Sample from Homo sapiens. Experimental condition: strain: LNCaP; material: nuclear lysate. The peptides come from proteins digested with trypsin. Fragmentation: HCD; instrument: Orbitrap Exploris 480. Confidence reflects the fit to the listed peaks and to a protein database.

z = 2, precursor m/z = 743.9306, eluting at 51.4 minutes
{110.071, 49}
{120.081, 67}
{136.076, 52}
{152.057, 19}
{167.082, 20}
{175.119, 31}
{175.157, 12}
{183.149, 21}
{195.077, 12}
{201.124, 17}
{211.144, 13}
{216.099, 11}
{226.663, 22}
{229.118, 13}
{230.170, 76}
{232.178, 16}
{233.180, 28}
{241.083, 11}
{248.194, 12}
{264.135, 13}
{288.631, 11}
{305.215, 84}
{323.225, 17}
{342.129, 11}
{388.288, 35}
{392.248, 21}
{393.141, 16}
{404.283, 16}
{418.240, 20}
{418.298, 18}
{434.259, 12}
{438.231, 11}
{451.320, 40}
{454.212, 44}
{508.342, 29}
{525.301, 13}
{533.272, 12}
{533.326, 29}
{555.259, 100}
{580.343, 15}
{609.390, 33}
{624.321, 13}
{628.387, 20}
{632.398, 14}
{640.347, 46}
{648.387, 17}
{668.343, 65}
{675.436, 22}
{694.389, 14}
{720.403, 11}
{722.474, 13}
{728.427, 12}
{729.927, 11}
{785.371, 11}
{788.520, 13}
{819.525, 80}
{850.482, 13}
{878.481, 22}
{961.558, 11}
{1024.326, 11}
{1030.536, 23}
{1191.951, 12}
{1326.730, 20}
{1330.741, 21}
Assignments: 555.259 b2 | 305.215 tag ion | 819.525 y5 | 668.343 b3 | 640.347 a3 | 454.212 b1 | 451.320 y1 | 609.390 y3 | 508.342 y2 | 878.481 b5 | 850.482 a5 | 722.474 y4
Best candidate: (tmtpro)-C(mmts)TLPLTGK(tmtpro)
Estimated confidence: secure, 99%
Mods: a TMTpro tag on the N-terminus, methylthio (MMTS) blocking on C1 and a TMTpro tag on K8; Elemental formula: C53[13C]14H117N11[15N]4O17S2; Error: -5.2 ppm; Backbone bonds with an ion: 7 of 7; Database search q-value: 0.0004; Residues the ladder does not order: none